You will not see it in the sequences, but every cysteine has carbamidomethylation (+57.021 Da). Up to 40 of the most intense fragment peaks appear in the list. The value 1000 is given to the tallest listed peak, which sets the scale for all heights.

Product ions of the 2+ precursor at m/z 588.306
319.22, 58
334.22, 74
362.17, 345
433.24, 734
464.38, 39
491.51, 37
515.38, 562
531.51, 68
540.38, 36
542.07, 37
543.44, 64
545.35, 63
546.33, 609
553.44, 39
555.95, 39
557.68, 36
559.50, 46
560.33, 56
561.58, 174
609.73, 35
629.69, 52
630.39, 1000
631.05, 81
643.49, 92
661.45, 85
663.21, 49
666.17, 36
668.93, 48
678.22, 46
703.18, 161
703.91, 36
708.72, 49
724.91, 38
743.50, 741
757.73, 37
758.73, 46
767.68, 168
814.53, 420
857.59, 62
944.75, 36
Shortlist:
* (+27.99)-YGLALDPVSGR [fairly confident]
Cleavages seen: 6 of 10
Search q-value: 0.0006
Order taken from the database: Y1-G2, P7-V8, S9-R11
Peak annotations: 319.22 y3, 334.22 a3, 362.17 b3, 433.24 b4, 464.38 y9^2, 515.38 y5, 546.33 b5, 630.39 y6, 643.49 b6-18, 661.45 b6, 743.50 y7, 814.53 y8, 857.59 b8

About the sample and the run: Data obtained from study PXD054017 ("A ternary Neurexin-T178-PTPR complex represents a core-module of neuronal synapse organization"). The study's record names Mus musculus and Rattus norvegicus. The sample: material: brain membrane fraction; treatment: affinity purification with anti-RTN4R; method: Orbitrap Elite, CID top10. Peptides were generated by digestion with trypsin. Fragment m/z values are accurate only to about 0.5.